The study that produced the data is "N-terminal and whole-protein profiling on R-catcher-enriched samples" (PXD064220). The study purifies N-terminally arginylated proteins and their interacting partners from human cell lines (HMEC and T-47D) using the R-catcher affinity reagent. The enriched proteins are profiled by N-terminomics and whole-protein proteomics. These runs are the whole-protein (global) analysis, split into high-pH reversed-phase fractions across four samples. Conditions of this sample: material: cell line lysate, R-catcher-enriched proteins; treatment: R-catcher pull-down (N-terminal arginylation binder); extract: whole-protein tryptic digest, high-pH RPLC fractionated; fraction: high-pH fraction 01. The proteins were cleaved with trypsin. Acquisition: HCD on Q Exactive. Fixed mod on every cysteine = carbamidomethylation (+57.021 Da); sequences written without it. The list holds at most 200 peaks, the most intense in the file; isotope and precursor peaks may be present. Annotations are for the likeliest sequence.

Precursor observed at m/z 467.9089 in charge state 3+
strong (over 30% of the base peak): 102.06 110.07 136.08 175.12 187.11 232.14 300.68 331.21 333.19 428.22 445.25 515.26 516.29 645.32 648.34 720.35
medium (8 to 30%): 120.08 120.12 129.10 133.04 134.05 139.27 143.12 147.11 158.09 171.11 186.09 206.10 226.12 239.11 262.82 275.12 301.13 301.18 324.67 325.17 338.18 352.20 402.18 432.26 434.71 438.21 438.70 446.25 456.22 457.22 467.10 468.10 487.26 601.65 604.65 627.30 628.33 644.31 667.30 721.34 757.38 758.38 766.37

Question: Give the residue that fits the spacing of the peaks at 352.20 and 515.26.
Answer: It works out to 163.06, which fits tyrosine (Y) (residue mass 163.06).

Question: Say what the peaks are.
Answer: 175.12 is y1, 232.14 is y2, 331.21 is y3, 445.25 is y4, 516.29 is y5, 645.32 is y6, 352.20 is b3, 515.26 is b4, 628.33 is b5, 757.38 is b6, 158.09 is y1-NH3, 428.22 is y4-NH3, 434.71 is b7-H2O++, 487.26 is a4, 186.09 is AN internal, 239.11 is TH internal, 402.18 is THY internal, 102.06 is imm(E), 110.07 is imm(H), 136.08 is imm(Y), 446.25 is y4 M+1, 758.38 is b6 M+1

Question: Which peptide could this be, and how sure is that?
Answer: LTHYIEEANVGR 99%

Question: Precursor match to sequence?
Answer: The m/z should be 467.9089 in theory, so the error is 0.0 ppm.

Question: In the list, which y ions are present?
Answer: y1, y2, y3, y4, y5 and y6.

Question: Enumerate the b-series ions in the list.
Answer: b3, b4, b5 and b6.

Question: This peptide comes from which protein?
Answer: DDB1- and CUL4-associated factor 10 (DCAF10, Q5QP82), residues 461 to 472.